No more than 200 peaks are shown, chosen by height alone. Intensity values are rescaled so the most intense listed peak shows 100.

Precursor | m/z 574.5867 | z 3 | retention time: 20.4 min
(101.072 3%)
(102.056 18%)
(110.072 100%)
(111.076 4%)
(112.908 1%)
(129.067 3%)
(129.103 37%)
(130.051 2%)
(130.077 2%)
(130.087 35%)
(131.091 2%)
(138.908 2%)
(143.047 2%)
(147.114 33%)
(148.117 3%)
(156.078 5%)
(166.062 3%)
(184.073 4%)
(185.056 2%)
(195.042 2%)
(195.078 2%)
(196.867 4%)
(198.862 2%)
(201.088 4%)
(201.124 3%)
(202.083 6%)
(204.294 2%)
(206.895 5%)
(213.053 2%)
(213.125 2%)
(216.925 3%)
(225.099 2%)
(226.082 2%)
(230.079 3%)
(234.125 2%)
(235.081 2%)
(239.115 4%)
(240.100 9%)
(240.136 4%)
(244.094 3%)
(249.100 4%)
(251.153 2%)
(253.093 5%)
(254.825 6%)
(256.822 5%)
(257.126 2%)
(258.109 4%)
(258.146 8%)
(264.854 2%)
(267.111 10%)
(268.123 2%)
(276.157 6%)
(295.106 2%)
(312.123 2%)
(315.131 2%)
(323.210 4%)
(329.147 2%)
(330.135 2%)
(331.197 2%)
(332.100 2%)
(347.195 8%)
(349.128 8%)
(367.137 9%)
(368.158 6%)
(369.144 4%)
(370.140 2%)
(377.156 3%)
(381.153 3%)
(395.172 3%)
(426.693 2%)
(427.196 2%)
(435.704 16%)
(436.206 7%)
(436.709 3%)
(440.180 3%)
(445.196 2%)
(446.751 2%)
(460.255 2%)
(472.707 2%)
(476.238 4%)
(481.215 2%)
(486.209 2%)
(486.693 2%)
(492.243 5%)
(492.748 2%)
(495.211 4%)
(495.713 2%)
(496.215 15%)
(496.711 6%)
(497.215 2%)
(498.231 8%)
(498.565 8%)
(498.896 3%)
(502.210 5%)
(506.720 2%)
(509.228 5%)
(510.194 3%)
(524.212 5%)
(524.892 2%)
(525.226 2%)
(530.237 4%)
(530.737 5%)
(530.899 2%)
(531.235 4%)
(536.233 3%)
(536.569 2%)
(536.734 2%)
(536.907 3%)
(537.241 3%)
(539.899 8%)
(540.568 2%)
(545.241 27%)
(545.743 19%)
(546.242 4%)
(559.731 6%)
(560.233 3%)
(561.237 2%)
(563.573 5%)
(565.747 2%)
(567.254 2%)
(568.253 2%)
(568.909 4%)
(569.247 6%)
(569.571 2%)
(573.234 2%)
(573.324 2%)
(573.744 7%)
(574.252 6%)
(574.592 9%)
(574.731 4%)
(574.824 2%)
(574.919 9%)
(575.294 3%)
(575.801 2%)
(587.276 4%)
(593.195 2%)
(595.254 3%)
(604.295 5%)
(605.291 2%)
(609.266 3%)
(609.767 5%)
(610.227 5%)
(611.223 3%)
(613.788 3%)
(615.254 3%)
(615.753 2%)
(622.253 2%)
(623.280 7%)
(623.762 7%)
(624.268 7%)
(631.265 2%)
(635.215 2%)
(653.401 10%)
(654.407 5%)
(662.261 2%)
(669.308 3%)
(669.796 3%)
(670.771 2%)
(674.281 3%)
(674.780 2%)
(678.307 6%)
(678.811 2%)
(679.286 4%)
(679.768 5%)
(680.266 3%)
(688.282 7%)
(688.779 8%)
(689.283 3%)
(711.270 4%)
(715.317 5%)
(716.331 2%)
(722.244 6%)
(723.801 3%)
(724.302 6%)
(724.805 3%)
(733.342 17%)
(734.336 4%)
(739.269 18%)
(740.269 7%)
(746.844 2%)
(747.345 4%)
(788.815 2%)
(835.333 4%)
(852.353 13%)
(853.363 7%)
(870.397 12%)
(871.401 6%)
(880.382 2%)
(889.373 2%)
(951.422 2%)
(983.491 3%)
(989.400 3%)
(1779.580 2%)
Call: NDHENEIHEQEAEK [99%]
Mods: none; Calculated monoisotopic mass: 1720.7289 Da; Mass error: +5.5 ppm; Matched intensity: 62%; Bonds covered: 13 of 13; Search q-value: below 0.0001; Protein: Sensitive to high expression protein 9 homolog, mitochondrial (SHE9, Q5A0L7); Taxon: Candida albicans; Observed mass: 1720.738 Da
Marked peaks:
101.07: Imm-Q
102.06: Imm-E
110.07: Imm-H
111.08: Imm-H iso1
129.10: y1-H2O
130.09: y1-NH3
131.09: y1-NH3 iso1
147.11: y1
148.12: y1 iso1
184.07: b3(2+)
201.09: int(EA)
202.08: a2
213.05: b2-NH3
225.10: int(DH-CO)
226.08: int(EN-H2O)
230.08: b2
239.12: int(HE-CO)
240.10: int(EQ-H2O)
244.09: int(EN)
249.10: int(HE-H2O)
251.15: int(IH)
253.09: int(DH)
258.11: int(EQ)
258.15: y2-H2O
267.11: int(HE)
276.16: y2
329.15: int(QEA)
347.20: y3
349.13: b3-H2O
367.14: b3
370.14: b6(2+)
377.16: int(HEQ-H2O)
381.15: int(HEN)
395.17: int(HEQ)
426.69: y7-H2O(2+)
427.20: y7-H2O(2+) iso1
435.70: y7(2+)
436.21: y7(2+) iso1
436.71: y7(2+) iso2
476.24: y4
486.21: b8-H2O(2+)
486.69: b8-NH3(2+)
492.24: y8(2+)
492.75: y8(2+) iso1
495.21: b8(2+)
495.71: b8(2+) iso1
498.23: y12(3+)
498.57: y12(3+) iso1
498.90: y12(3+) iso2
510.19: int(HENE)
524.21: int(HEQE)
536.57: y13(3+)
536.91: y13(3+) iso1
537.24: y13(3+) iso2
559.73: b9(2+)
560.23: b9(2+) iso1
568.91: precursor-NH3(3+)
569.25: precursor-NH3(3+) iso1
587.28: y5-NH3
593.20: b5-NH3
604.30: y5
610.23: b5
613.79: y10(2+)
615.25: b10-NH3(2+)
615.75: b10-NH3(2+) iso1
623.76: b10(2+)
624.27: b10(2+) iso1
669.31: y11-H2O(2+)
669.80: y11-NH3(2+)
678.31: y11(2+)
678.81: y11(2+) iso1
679.77: b11-NH3(2+)
680.27: b11-NH3(2+) iso1
688.28: b11(2+)
688.78: b11(2+) iso1
689.28: b11(2+) iso2
711.27: a6
722.24: b6-NH3
723.80: b12(2+)
733.34: y6
739.27: b6
740.27: b6 iso1
746.84: y12(2+)
835.33: b7-NH3
852.35: b7
853.36: b7 iso1
870.40: y7
871.40: y7 iso1
983.49: y8

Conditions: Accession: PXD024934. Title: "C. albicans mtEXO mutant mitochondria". The origin of the sample is Candida albicans. Conditions of this sample: material: isolated mitochondria; extract: FASP trypsin digest. The digestion used trypsin. Instrument and fragmentation method: LTQ Orbitrap Elite, HCD.